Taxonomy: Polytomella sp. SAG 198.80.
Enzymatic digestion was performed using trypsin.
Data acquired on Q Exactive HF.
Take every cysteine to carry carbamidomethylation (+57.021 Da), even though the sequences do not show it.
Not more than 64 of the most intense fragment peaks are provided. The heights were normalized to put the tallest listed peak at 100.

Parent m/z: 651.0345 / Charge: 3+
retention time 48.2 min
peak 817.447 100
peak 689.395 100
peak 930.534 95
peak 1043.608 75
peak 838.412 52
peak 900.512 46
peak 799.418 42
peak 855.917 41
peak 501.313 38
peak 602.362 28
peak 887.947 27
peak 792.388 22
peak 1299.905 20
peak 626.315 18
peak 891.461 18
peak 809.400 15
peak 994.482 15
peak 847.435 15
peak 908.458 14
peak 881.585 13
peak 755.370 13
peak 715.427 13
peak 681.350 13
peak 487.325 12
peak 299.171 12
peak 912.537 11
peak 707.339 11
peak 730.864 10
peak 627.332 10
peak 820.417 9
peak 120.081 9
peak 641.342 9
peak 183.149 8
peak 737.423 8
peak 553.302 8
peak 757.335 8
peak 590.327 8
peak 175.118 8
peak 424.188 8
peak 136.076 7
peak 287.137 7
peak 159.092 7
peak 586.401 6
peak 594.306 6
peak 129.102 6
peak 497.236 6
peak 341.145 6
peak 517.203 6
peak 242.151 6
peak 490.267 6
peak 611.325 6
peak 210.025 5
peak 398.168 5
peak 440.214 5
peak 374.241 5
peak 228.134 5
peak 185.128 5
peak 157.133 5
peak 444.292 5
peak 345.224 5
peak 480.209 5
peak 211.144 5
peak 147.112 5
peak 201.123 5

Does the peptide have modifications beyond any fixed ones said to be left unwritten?
No reportable modification.

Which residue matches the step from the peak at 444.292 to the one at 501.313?
That is a gap of 57.021, so it matches glycine (G) (residue mass 57.021).

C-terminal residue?
Arginine, R.

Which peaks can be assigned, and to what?
a(2) = 157.133; y(1) = 175.118; b(2) = 185.128; int. LN = 228.134; int. LQ = 242.151; b(3) = 299.171; int. PDQ = 341.145; y(3) = 345.224; int. GPDQ = 398.168; int. PDQV = 440.214; y(4) = 444.292; y(5) = 501.313; y(6) = 602.362; b(7) = 681.350; y(7) = 689.395; b(8)-NH3 = 792.388; y(8) = 817.447; b(9)-NH3 = 891.461; y(9) = 930.534

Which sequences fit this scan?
{"ALNLGPDQVLLQSTGVIGR": "99%"}